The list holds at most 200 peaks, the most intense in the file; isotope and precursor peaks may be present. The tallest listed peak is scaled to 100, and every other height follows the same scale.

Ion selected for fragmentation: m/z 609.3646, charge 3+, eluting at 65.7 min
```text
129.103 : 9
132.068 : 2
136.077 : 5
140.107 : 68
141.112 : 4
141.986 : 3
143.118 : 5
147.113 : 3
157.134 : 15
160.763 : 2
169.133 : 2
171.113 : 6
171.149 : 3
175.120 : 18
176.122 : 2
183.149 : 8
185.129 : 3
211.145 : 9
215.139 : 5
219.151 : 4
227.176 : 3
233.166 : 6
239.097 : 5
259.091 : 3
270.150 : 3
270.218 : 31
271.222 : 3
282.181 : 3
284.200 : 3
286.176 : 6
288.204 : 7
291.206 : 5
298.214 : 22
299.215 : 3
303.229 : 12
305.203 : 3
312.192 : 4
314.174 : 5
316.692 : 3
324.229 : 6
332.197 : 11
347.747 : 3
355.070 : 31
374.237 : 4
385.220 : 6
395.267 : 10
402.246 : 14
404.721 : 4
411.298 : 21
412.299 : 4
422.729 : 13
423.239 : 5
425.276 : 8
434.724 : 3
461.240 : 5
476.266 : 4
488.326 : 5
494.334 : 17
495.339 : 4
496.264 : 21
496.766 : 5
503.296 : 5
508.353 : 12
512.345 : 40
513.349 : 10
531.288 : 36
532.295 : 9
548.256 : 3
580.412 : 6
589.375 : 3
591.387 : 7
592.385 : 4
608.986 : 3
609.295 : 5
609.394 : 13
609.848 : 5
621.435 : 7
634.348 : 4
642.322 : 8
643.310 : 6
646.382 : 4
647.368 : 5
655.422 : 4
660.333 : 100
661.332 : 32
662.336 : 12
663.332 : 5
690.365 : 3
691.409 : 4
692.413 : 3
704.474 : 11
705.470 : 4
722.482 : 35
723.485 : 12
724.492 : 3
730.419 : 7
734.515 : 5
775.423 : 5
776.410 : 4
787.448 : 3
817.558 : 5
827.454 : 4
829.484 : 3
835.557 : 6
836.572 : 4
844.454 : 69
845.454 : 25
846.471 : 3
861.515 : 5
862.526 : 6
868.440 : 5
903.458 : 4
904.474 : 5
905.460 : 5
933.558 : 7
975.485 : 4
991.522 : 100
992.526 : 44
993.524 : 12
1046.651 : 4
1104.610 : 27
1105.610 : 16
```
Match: K[Propionyl]ILTPIIFK[Propionyl]EENLR (confidence 0.70) or [Propionyl]-KILTPIIFK[Propionyl]EENLR (confidence 0.15)
Source protein: Small ribosomal subunit protein mS22 (MRPS22, P82650) | Location: 203-216 | Organism: Homo sapiens | Precursor neutral mass: 1825.072 Da
Explained peaks under the best match:
- 175.120: y(1)
- 288.204: y(2)
- 402.246: y(3)
- 531.288: y(4)
- 660.333: y(5)
- 844.454: y(6)
- 422.729: y(6)²⁺
- 991.522: y(7)
- 496.264: y(7)²⁺
- 1104.610: y(8)
- 298.214: b(2)
- 411.298: b(3)
- 512.345: b(4)
- 305.203: b(5)²⁺
- 722.482: b(6)
- 835.557: b(7)
- 385.220: y(3)-NH3
- 642.322: y(5)-H2O
- 643.310: y(5)-NH3
- 494.334: b(4)-H2O
- 591.387: b(5)-H2O
- 704.474: b(6)-H2O
- 817.558: b(7)-H2O
- 157.134: a(1)
- 270.218: a(2)
- 183.149: internal PI-CO
- 211.145: internal PI
- 215.139: internal LT
- 227.176: internal IL
- 259.091: internal EE
- 286.176: internal K[Propionyl]E-CO
- 312.192: internal LTP
- 314.174: internal K[Propionyl]E
- 324.229: internal PII
- 332.197: internal FK[Propionyl]
- 425.276: internal ILTP
- 461.240: internal FK[Propionyl]E
- 655.422: internal PIIFK[Propionyl]
- 176.122: y(1) M+1
- 271.222: a(2) M+1
- 299.215: b(2) M+1
- 412.299: b(3) M+1
- 495.339: b(4)-H2O M+1
- 496.766: y(7)²⁺ M+1
- 513.349: b(4) M+1
- 532.295: y(4) M+1
- 592.385: b(5)-H2O M+1
- 661.332: y(5) M+1
- 662.336: y(5) M+2
- 723.485: b(6) M+1
- 724.492: b(6) M+2
- 845.454: y(6) M+1
- 992.526: y(7) M+1
- 993.524: y(7) M+2
- 1105.610: y(8) M+1

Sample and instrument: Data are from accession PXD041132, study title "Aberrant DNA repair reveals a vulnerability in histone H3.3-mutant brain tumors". Source organism: Homo sapiens. Conditions of this sample: strain: U2OS; material: cells (histone gel bands from total extract). Proteins were subjected to digestion with trypsin. Instrument and fragmentation method: Q Exactive HF, HCD.